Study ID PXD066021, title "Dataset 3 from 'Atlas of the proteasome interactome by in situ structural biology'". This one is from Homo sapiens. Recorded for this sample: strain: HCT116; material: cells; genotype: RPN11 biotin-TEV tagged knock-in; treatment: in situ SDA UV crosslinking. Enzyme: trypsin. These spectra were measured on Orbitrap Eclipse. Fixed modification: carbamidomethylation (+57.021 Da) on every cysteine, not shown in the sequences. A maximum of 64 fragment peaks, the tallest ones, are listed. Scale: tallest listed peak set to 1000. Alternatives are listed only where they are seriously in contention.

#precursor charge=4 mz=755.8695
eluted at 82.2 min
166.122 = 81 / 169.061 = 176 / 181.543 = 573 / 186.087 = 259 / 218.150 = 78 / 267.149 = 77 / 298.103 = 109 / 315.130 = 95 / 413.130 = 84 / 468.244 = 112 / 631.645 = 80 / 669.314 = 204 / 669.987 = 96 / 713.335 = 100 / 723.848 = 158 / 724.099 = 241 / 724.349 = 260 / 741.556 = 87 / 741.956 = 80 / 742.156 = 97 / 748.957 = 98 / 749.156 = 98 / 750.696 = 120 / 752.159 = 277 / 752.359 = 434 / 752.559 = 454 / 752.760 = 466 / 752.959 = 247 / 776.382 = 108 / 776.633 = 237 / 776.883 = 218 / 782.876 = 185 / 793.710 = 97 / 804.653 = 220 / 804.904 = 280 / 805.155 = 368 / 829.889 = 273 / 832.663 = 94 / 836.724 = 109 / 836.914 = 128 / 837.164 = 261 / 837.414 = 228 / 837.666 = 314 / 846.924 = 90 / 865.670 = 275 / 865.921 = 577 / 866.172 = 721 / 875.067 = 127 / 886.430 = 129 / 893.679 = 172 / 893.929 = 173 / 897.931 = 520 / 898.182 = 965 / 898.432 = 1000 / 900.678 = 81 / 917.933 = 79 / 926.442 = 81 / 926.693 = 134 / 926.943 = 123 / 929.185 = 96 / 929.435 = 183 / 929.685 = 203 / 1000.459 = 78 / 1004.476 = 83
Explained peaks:
y12^2 669.314
y15^2 +GTY 829.889
y16^2 +I 886.430
a2 267.149
Sequence: FFMPAWNLEIIGTYAQTEMGHGTHLR
Confidence: tentative
Observed mass: 3019.449 Da